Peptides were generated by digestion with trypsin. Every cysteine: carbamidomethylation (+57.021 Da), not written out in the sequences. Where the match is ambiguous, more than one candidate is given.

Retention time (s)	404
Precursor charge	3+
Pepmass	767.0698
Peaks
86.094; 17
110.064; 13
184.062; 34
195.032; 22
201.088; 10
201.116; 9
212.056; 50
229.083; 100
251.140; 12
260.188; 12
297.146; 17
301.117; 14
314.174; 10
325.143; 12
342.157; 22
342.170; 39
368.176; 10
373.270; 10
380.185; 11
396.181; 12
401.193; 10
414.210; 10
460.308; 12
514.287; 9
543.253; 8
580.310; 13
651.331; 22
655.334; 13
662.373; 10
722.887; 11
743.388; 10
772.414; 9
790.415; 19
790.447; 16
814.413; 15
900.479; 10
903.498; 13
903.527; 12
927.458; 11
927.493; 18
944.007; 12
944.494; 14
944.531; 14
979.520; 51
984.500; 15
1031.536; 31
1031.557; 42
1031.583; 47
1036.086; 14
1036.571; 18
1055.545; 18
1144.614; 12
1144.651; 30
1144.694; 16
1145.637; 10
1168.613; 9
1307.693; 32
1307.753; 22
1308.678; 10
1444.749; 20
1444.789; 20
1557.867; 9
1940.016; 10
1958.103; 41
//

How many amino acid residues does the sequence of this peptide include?
The peptide has 21 residues.

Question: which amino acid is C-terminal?
K (lysine).

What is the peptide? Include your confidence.
NNIASLELHYLGAIENSSLLK (0.99)

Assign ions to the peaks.
* 460.308 = y(4)
* 790.415 = y(7) +ENS
* 903.527 = y(8) +I
* 1031.583 = y(10) +GA
* 1144.651 = y(11) +L
* 1444.789 = y(13) +HY
* 722.887 = y(13)²⁺
* 1557.867 = y(14) +L
* 900.479 = y(16)²⁺ +LE
* 944.007 = y(17)²⁺ +S
* 979.520 = y(18)²⁺ +A
* 1036.086 = y(19)²⁺ +I
* 342.170 = b(3) +NNI
* 772.414 = y(7)-H2O
* 1940.016 = y(18)-H2O
* 325.143 = b(3)-NH3
* 396.181 = b(4)-NH3
* 1307.693 = b(12)-H2O
* 1308.678 = b(12)-NH3
* 414.210 = int LHY
* 543.253 = int ELHY
* 86.094 = immonium L/I

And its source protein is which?
Flagellum site-determining protein YlxH (ylxH, O25678, Helicobacter pylori), residues 217 to 237.

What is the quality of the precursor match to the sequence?
The calculated m/z is 767.0813, so the error is -14.9 ppm.

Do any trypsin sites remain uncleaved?
Missed sites: 0.

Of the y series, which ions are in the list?
y4, y7, y8, y10, y11, y13, y14, y16, y17, y18 and y19.